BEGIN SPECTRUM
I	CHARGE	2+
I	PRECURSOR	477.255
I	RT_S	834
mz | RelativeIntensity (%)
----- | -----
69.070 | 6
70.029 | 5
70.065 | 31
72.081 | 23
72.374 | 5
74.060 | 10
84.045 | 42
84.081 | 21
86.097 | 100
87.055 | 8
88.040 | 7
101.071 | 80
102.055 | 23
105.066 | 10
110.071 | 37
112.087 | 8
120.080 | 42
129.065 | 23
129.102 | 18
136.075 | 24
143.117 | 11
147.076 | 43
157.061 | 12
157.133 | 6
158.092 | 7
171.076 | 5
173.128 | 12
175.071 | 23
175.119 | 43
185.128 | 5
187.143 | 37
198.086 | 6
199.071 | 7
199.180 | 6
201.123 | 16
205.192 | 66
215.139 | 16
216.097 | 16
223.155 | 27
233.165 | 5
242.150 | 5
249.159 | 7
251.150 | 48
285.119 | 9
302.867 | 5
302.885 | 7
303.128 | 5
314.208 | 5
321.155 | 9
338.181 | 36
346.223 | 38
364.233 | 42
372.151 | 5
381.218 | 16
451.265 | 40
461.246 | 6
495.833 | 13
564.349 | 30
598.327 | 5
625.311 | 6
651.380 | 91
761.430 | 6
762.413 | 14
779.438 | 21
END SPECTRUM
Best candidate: SSQSLLYR
Certainty: possible
Also possible: SSQSILYR [possible]
These differ only by I and L, which have the same mass.
Precursor neutral mass: 952.495 Da
Marked peaks (best match): imm. Q-NH3 = 84.045, imm. L/I = 86.097, imm. Q = 101.071, imm. R-NH3 = 112.087, imm. Y = 136.075, a(2) = 147.076, b(2)-H2O = 157.061, y(1)-NH3 = 158.092, b(2) = 175.071, y(1) = 175.119, b(3)-H2O = 285.119, b(3) = 303.128, SLL internal = 314.208, y(2)-NH3 = 321.155, y(2) = 338.181, b(4)-H2O = 372.151, y(6)-H2O²⁺ = 381.218, y(3) = 451.265, y(4) = 564.349, y(5) = 651.380, y(6)-H2O = 761.430, y(6)-NH3 = 762.413, y(6) = 779.438

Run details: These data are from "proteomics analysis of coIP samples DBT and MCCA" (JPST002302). organism=Mus musculus. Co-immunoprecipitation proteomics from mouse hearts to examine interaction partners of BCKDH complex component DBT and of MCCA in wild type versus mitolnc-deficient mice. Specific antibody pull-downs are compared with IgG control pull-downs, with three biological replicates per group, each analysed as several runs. The sample: genotype: wild type; treatment: IgG control pull-down. The sample was digested using trypsin. Instrument: Q Exactive (fragmentation by HCD).